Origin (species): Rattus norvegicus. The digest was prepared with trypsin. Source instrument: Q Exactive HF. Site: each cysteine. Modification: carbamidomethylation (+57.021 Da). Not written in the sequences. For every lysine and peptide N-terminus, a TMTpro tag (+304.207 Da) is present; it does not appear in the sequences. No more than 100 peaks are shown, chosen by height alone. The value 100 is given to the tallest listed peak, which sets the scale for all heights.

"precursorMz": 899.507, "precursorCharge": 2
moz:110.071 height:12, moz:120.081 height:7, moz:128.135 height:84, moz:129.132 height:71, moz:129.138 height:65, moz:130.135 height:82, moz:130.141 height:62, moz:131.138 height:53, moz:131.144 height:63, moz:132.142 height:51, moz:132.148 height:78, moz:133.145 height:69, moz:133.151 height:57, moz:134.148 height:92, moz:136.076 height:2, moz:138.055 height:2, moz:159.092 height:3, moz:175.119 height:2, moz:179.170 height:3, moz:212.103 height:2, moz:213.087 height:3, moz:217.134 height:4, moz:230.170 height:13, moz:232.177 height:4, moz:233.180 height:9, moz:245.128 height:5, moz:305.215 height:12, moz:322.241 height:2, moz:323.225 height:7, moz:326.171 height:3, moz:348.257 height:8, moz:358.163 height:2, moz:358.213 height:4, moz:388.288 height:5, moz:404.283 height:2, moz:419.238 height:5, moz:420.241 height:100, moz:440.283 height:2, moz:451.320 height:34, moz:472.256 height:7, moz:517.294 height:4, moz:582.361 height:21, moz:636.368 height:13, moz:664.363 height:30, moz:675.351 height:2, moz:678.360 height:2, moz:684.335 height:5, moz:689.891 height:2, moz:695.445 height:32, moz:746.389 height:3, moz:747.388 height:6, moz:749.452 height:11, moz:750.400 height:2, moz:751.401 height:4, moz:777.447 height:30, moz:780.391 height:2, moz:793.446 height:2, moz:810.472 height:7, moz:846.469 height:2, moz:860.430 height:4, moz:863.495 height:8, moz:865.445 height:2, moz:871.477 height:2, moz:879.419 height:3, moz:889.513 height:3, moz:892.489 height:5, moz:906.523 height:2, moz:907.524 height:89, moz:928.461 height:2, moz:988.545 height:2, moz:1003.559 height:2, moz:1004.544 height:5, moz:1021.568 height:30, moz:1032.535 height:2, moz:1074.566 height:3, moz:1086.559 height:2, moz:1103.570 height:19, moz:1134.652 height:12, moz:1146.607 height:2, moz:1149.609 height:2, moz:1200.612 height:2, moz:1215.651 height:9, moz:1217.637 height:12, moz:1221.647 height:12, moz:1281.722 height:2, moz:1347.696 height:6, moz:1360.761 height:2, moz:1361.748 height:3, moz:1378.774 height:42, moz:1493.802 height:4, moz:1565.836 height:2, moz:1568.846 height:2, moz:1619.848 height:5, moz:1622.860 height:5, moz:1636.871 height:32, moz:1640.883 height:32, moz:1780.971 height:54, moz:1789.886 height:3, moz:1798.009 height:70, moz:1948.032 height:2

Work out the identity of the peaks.
420.241  b1
134.148  tag reporter
907.524  y5
128.135  tag reporter
130.135  tag reporter
132.148  tag reporter
129.132  tag reporter
1798.009  prec
133.145  tag reporter
129.138  tag reporter
131.144  tag reporter
130.141  tag reporter
133.151  tag reporter
131.138  tag reporter
132.142  tag reporter
1378.774  y9
451.320  y1
695.445  y3
1021.568  y6
777.447  b4
664.363  b3
582.361  y2
1103.570  b7
636.368  a3
305.215  intact tag
1134.652  y7
749.452  a4
120.081  Imm-F
472.256  internal PFLN
810.472  y4
1347.696  b9
684.335  internal PFLNPD
245.128  internal PF
1004.544  y6-NH3
517.294  b2
358.213  internal PFL
217.134  internal PF-CO
889.513  y5-H2O
213.087  internal PD
326.171  internal PDL
1361.748  y9-NH3
988.545  b6
689.891  y9(2+)
1360.761  y9-H2O
1281.722  y8
212.103  internal NP
793.446  y4-NH3
1003.559  y6-H2O

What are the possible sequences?
DPFLNPDLMK
Assignment confidence: 0.99

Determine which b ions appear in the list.
b1, b2, b3, b4, b6, b7 and b9.

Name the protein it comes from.
G protein subunit gamma 13 (Gng13, G3V8Y0), residues 45 to 54.

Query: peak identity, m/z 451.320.
The peak at m/z 451.320 belongs to y1, i.e. the last residue (K), charge 1+.

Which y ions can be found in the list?
y1, y2, y3, y4, y5, y6, y7, y8 and y9.